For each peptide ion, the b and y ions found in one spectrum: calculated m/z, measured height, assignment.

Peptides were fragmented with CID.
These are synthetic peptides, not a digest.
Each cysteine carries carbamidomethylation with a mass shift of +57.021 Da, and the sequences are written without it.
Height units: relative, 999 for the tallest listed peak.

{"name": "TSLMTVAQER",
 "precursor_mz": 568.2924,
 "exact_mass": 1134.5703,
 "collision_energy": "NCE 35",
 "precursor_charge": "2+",
 "mz": [175.119, 189.087, 301.666, 302.171, 304.162, 352.190, 417.711, 432.220, 433.212, 474.253, 503.257, 534.259, 602.326, 633.328, 703.373, 704.365, 832.423, 834.414, 947.498, 961.466, 1034.530],
 "y": [34, 47, 10, 201, 132, 32, 13, 350, 295, 372, 999, 147, 441, 324, 842, 343, 90, 454, 206, 70, 3],
 "ion": ["y1", "b2", "y5^2", "b3", "y2", "y6^2", "y7^2", "y3", "b4", "y8^2", "y4", "b5", "y5", "b6", "y6", "b7", "b8", "y7", "y8", "b9", "y9"]}

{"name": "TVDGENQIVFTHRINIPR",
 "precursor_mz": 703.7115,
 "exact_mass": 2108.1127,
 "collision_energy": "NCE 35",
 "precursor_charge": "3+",
 "mz": [201.123, 272.172, 316.150, 373.172, 384.746, 453.275, 499.299, 502.214, 503.799, 577.333, 612.383, 616.257, 626.867, 671.325, 683.409, 744.316, 747.439, 749.376, 768.484, 804.460, 805.918, 857.400, 862.939, 868.981, 897.492, 905.543, 919.481, 955.006, 968.008, 1004.540, 1006.590, 1103.537, 1204.584, 1341.643, 1736.955],
 "y": [4, 2, 6, 1, 8, 11, 4, 4, 26, 45, 3, 3, 45, 7, 38, 3, 37, 3, 1, 120, 15, 4, 1, 33, 170, 1, 2, 999, 1, 5, 1, 1, 1, 1, 1],
 "ion": ["b2", "y2", "b3", "b4", "y6^2", "y7^2", "y4", "b5", "y8^2", "y9^2", "y5", "b6", "y10^2", "b12^2", "y11^2", "b7", "y12^2", "b13^2", "y6", "y13^2", "b14^2", "b8", "b15^2", "y14^2", "y15^2", "y7", "b16^2", "y16^2", "b17^2", "y17^2", "y8", "b10", "b11", "b12", "y14"]}

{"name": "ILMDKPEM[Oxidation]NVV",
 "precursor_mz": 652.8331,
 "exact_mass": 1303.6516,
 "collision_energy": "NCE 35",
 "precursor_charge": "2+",
 "mz": [217.155, 227.175, 301.173, 331.198, 358.216, 416.715, 473.243, 474.229, 478.233, 539.749, 544.759, 594.294, 596.291, 601.338, 607.276, 698.391, 704.328, 827.433, 832.423, 947.450, 974.469, 1078.491, 1088.511, 1187.580, 1191.575],
 "y": [9, 73, 1, 6, 25, 3, 82, 16, 12, 79, 157, 999, 34, 117, 21, 7, 69, 11, 39, 57, 32, 143, 32, 8, 4],
 "ion": ["y2", "b2", "b5^2", "y3", "b3", "y7^2", "b4", "y8^2", "y4", "y9^2", "b9^2", "b10^2", "y10^2", "b5", "y5", "b6", "y6", "b7", "y7", "y8", "b8", "y9", "b9", "b10", "y10"]}

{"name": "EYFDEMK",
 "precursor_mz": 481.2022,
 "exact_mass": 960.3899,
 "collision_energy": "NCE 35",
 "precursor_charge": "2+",
 "mz": [147.113, 278.153, 293.113, 335.149, 407.196, 416.681, 440.182, 522.223, 555.209, 669.291, 684.251, 815.292, 832.355],
 "y": [95, 345, 27, 205, 433, 10, 13, 999, 5, 542, 19, 10, 6],
 "ion": ["y1", "y2", "b2", "y5^2", "y3", "y6^2", "b3", "y4", "b4", "y5", "b5", "b6", "y6"]}

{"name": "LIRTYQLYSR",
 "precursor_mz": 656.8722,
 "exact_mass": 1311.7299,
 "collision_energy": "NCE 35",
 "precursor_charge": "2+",
 "mz": [227.175, 262.151, 324.197, 333.682, 383.277, 388.227, 415.214, 425.214, 444.769, 484.324, 526.300, 538.298, 543.788, 569.816, 600.330, 666.357, 775.446, 829.420, 888.530, 930.468, 1051.594, 1086.569, 1138.625],
 "y": [113, 76, 6, 5, 211, 26, 5, 188, 16, 67, 34, 226, 143, 20, 165, 170, 358, 410, 529, 999, 444, 12, 354],
 "ion": ["b2", "y2", "b5^2", "y5^2", "b3", "b6^2", "y6^2", "y3", "b7^2", "b4", "b8^2", "y4", "y8^2", "b9^2", "y9^2", "y5", "b6", "y6", "b7", "y7", "b8", "y8", "b9"]}

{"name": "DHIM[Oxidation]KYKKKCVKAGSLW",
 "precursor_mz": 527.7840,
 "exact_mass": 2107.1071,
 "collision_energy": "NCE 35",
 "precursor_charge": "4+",
 "mz": [183.592, 205.097, 214.441, 253.093, 257.110, 311.493, 318.181, 321.157, 331.187, 354.192, 366.177, 380.721, 402.689, 405.213, 450.234, 460.737, 466.737, 483.256, 489.943, 524.784, 530.784, 532.641, 549.634, 568.641, 581.653, 588.832, 597.652, 641.308, 652.879, 661.367, 665.034, 674.847, 724.381, 734.411, 760.435, 788.429, 798.458, 804.371, 823.947, 852.458, 871.976, 895.974, 920.466, 928.518, 932.466, 952.516, 1048.561, 1060.561, 1176.656, 1348.686],
 "y": [1, 313, 1, 116, 3, 7, 26, 4, 3, 2, 42, 2, 6, 4, 17, 31, 25, 44, 54, 1, 13, 4, 15, 40, 58, 41, 999, 64, 29, 44, 16, 10, 68, 40, 18, 56, 9, 8, 30, 23, 10, 9, 10, 1, 9, 1, 1, 2, 1, 1],
 "ion": ["b3^2", "y1", "b5^3", "b2", "b4^2", "b7^3", "y2", "b5^2", "y6^2", "b8^3", "b3", "y7^2", "b6^2", "y3", "b10^3", "y8^2", "b7^2", "b11^3", "y12^3", "y9^2", "b8^2", "y13^3", "b13^3", "b14^3", "y14^3", "y10^2", "b15^3", "b5", "y11^2", "y6", "y16^3", "b10^2", "b11^2", "y12^2", "y7", "b12^2", "y13^2", "b6", "b13^2", "b14^2", "y14^2", "b15^2", "y8", "y15^2", "b7", "b16^2", "y9", "b8", "y10", "b10"]}

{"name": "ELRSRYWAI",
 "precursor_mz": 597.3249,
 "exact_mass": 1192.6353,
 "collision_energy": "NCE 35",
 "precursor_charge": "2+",
 "mz": [203.139, 243.134, 321.688, 389.218, 398.211, 399.235, 476.262, 486.267, 496.259, 531.778, 532.804, 552.282, 642.368, 708.383, 795.415, 805.432, 951.516, 1062.548, 1064.600],
 "y": [7, 7, 63, 10, 8, 19, 120, 16, 37, 360, 999, 34, 12, 9, 59, 2, 3, 10, 2],
 "ion": ["y2", "b2", "b5^2", "y3", "y6^2", "b3", "y7^2", "b4", "b7^2", "b8^2", "y8^2", "y4", "b5", "y5", "y6", "b6", "y7", "b8", "y8"]}

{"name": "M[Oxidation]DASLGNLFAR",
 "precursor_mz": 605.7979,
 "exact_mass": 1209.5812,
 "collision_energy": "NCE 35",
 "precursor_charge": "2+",
 "mz": [175.119, 246.156, 263.070, 310.679, 334.107, 339.190, 393.224, 395.732, 421.139, 439.248, 474.767, 506.309, 532.280, 534.223, 591.244, 620.352, 677.373, 705.287, 790.457, 818.371, 877.489, 948.526, 965.440, 1036.477, 1063.553],
 "y": [19, 118, 254, 2, 296, 7, 304, 7, 145, 3, 13, 164, 3, 190, 33, 117, 999, 39, 414, 98, 680, 255, 54, 50, 24],
 "ion": ["y1", "y2", "b2", "y5^2", "b3", "y6^2", "y3", "y7^2", "b4", "y8^2", "y9^2", "y4", "y10^2", "b5", "b6", "y5", "y6", "b7", "y7", "b8", "y8", "y9", "b9", "b10", "y10"]}

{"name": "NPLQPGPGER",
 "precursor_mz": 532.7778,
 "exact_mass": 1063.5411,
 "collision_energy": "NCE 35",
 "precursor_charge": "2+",
 "mz": [175.119, 212.103, 258.132, 304.162, 325.187, 370.688, 427.230, 453.246, 458.236, 475.756, 515.257, 550.298, 607.320, 612.310, 704.373, 740.369, 761.394, 853.453, 890.437, 950.505],
 "y": [13, 58, 3, 1, 126, 8, 30, 444, 16, 82, 56, 9, 9, 999, 3, 170, 1, 28, 16, 1],
 "ion": ["y1", "b2", "y5^2", "y2", "b3", "y7^2", "y8^2", "b4", "y4", "y9^2", "y5", "b5", "b6", "y6", "b7", "y7", "b8", "y8", "b9", "y9"]}

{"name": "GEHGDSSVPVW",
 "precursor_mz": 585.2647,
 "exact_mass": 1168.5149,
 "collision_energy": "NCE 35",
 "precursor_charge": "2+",
 "mz": [187.071, 205.097, 292.109, 304.166, 324.130, 381.152, 385.159, 401.218, 433.686, 483.220, 492.233, 496.179, 500.287, 556.754, 583.211, 587.319, 670.243, 674.351, 769.311, 789.378, 846.399, 866.364, 965.432, 983.458],
 "y": [2, 170, 6, 30, 6, 14, 5, 927, 57, 132, 36, 14, 33, 18, 1, 1, 17, 5, 999, 2, 3, 30, 444, 2],
 "ion": ["b2", "y1", "b6^2", "y2", "b3", "b4", "b8^2", "y3", "b9^2", "b10^2", "y9^2", "b5", "y4", "y10^2", "b6", "y5", "b7", "y6", "b8", "y7", "y8", "b9", "b10", "y9"]}

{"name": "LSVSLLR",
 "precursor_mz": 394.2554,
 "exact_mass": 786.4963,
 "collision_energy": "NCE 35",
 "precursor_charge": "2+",
 "mz": [175.119, 201.123, 288.203, 294.197, 300.192, 337.713, 387.224, 401.287, 488.319, 500.308, 587.388, 613.392, 674.420],
 "y": [36, 383, 108, 121, 30, 7, 39, 119, 625, 26, 999, 12, 216],
 "ion": ["y1", "b2", "y2", "y5^2", "b3", "y6^2", "b4", "y3", "y4", "b5", "y5", "b6", "y6"]}